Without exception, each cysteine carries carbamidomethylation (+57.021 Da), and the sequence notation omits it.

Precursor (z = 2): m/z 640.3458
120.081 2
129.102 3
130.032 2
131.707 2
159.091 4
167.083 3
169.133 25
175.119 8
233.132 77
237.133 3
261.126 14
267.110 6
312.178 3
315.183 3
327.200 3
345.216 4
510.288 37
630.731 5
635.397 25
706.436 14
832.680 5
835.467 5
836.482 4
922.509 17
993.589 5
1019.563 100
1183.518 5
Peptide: M[Oxidation]IPSEAPLLHR
Confidence: 99%
Elemental formula: C56H94N16O16S; Precursor error: +1.3 ppm; Measured neutral mass: 1278.677 Da
Peak labels: 175.119 -> y1 | 233.132 -> a2 | 261.126 -> b2 | 312.178 -> y2 | 510.288 -> y9++ | 635.397 -> y5 | 706.436 -> y6 | 922.509 -> y8 | 1019.563 -> y9

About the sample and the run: The sample originates from Homo sapiens. Peptides were fragmented with HCD.